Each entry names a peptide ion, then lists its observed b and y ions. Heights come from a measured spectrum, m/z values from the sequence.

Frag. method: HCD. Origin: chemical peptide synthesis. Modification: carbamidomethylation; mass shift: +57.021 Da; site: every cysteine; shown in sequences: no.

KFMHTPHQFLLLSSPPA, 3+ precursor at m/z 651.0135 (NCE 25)
187.11(28) y2
284.16(100) y3
371.19(6) y4
440.22(1) b7^2
577.78(4) b9^2
634.32(17) b10^2
690.87(30) b11^2
747.41(31) b12^2
790.92(11) b13^2
834.44(24) b14^2
882.97(6) b15^2

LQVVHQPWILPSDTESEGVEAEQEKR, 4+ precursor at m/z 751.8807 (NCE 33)
175.12(19) y1
242.15(28) b2
303.21(16) y2
341.22(7) b3
380.70(4) y6^2
401.73(3) b7^2
432.26(3) y3
445.22(4) y7^2
494.77(22) b8^2
523.27(5) y9^2
551.31(12) b9^2
560.32(10) y4
577.35(7) b5
587.79(3) y10^2
597.61(26) y16^3
631.30(7) y11^2
635.30(4) y17^3
689.36(15) y5
705.40(39) b6
760.39(19) y6
803.86(8) y14^2
847.38(18) y15^2
889.44(29) y7
895.91(100) y16^2
952.45(14) y17^2
988.54(31) b8
1045.53(27) y9
1101.62(16) b9
1174.57(9) y10
1214.70(6) b10
1261.60(17) y11
1390.64(5) y12
1491.69(4) y13

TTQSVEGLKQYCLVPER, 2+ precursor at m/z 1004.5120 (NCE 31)
175.12(19) y1
203.10(5) b2
304.16(2) y2
331.16(7) b3
401.21(100) y3
418.19(18) b4
500.28(19) y4
517.26(5) b5
596.81(5) y9^2
613.37(8) y5
646.30(4) b6
653.35(2) y10^2
681.86(6) y11^2
746.38(9) y12^2
773.40(24) y6
795.92(9) y13^2
816.41(4) b8
839.44(21) y14^2
903.46(19) y15^2
936.46(37) y7
944.50(2) b9
953.99(10) y16^2
1064.52(58) y8
1072.56(7) b10
1192.61(56) y9
1235.63(5) b11
1305.70(16) y10
1362.72(67) y11
1491.76(68) y12
1590.83(16) y13
1607.81(10) b14
1677.86(22) y14
1805.92(4) y15
1833.91(2) b16

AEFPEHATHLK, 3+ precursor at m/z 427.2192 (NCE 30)
147.11(17) y1
201.09(40) b2
260.20(13) y2
353.70(23) y6^2
356.16(3) b6^2
397.26(7) y3
418.22(7) y7^2
466.75(100) y8^2
498.30(9) y4
540.29(50) y9^2
569.34(19) y5
604.81(3) y10^2
706.40(28) y6
835.44(18) y7
932.49(15) y8

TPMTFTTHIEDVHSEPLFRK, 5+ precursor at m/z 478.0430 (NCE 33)
147.11(21) y1
199.11(22) b2
225.64(3) y3^2
303.21(10) y2
330.15(15) b3
330.71(53) y5^2
338.52(24) y8^3
371.55(27) y9^3
431.20(8) b4
438.75(10) y7^2
450.28(85) y3
459.21(6) b8^2
507.28(39) y8^2
533.25(5) b14^3
536.28(20) y13^3
556.81(30) y9^2
563.37(22) y4
569.97(6) y14^3
603.65(11) y15^3
614.33(8) y10^2
637.79(4) b11^2
652.67(12) y16^3
660.42(100) y5
678.85(18) y11^2
686.35(12) y17^3
695.33(2) b18^3
735.39(21) y12^2
789.46(22) y6
803.92(11) y13^2
854.44(10) y14^2
876.49(57) y7
904.97(6) y15^2
1013.55(8) y8
1227.65(2) y10
1356.69(3) y11

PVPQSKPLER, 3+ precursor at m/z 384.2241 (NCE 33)
175.12(34) y1
197.13(26) b2
257.65(8) y4^2
417.25(9) y3
429.25(10) y7^2
477.77(66) y8^2
514.30(100) y4
642.39(12) y5
729.43(91) y6
857.48(30) y7

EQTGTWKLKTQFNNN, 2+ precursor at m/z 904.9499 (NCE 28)
247.10(35) y2
258.11(53) b2
361.15(53) y3
508.22(47) y4
703.30(27) b6
725.88(28) y12^2
737.32(28) y6
776.40(77) y13^2
781.90(45) b13^2
838.92(100) b14^2
840.43(22) y14^2
865.42(74) y7
944.48(66) b8
978.50(45) y8
1072.58(59) b9
1106.60(49) y9
1173.63(21) b10
1292.67(25) y10
1301.68(31) b11
1448.75(39) b12
1450.74(21) y12
1551.79(22) y13

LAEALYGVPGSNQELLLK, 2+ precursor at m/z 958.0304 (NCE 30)
147.11(3) y1
185.13(11) b2
260.20(3) y2
314.17(16) b3
373.28(2) y3
385.21(24) b4
486.36(3) y4
498.29(9) b5
549.81(4) y10^2
599.35(1) y11^2
615.41(1) y5
661.36(2) b6
718.38(7) b7
743.47(1) y6
817.45(4) b8
857.51(2) y7
944.54(2) y8
1001.56(2) y9
1098.62(100) y10
1197.68(5) y11
1254.71(22) y12
1417.77(13) y13
1530.85(2) y14

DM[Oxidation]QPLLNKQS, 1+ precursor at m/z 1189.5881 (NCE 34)
234.11(12) y2
263.07(48) b2
362.20(32) y3
391.13(88) b3
476.25(54) y4
488.18(23) b4
589.33(34) y5
601.27(49) b5
714.35(32) b6
799.47(100) y7
828.39(11) b7
927.53(5) y8
956.49(3) b8
1074.56(8) y9
1084.55(14) b9

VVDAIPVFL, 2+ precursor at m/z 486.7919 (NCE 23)
132.10(48) y1
279.17(100) y2
385.21(53) b4
475.29(82) y4
498.29(82) b5
595.34(23) b6
694.41(50) b7

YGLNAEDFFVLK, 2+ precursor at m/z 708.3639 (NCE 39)
147.11(51) y1
221.09(100) b2
260.20(68) y2
334.18(12) b3
359.27(38) y3
506.33(30) y4
519.26(4) b5
648.30(2) b6
653.40(24) y5
763.33(1) b7
768.43(18) y6
897.47(14) y7
968.51(13) y8
1082.55(11) y9
1195.64(1) y10
1252.66(4) y11

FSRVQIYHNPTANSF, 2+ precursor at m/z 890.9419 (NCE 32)
253.12(8) y2
367.16(6) y3
391.21(8) b3
516.27(38) b8^2
573.30(100) b9^2
618.34(10) b5
621.82(14) b10^2
636.30(41) y6
672.35(20) b11^2
707.86(17) b12^2
731.42(18) b6
750.34(8) y7
764.89(16) b13^2
894.48(39) b7
1031.54(58) b8
1145.59(88) b9